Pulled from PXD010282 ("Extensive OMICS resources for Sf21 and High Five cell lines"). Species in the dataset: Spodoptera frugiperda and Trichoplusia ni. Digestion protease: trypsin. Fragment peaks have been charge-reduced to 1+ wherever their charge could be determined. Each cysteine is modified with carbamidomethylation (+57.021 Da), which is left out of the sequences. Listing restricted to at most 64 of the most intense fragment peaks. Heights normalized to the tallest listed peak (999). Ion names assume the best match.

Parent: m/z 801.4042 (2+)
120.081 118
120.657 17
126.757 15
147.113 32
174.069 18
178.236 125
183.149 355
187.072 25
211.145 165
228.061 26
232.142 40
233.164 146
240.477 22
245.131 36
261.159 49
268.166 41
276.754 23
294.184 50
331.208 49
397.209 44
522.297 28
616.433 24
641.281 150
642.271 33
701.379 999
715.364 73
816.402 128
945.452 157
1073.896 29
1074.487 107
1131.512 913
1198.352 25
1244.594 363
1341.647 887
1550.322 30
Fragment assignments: y2 +GR at 232.142; y3 +V at 331.208; y6 +PCI at 701.379; y7 +D at 816.402; y8 +E at 945.452; y9 +E at 1074.487; y10 +G at 1131.512; y11 +L at 1244.594; y12 +P at 1341.647; b2 +IF at 261.159; a2 at 233.164; int. PL-CO at 183.149; int. GE at 187.072; int. PL at 211.145; int. PLG at 268.166; int. PLGE at 397.209; int. PLGEED at 641.281; Imm-F at 120.081
Leading candidate: IFPLGEEDPCIVGR
Assignment confidence: high
Also possible: n/a
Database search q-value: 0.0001 | Protein: Nidogen-1 isoform X1 (LOC113497286, A0A7E5VWB2) | Protein positions: 548-561 | Organism: Trichoplusia ni | Measured neutral mass: 1600.794 Da | Order not shown by the fragments: I1-F2, P9-I11, G13-R14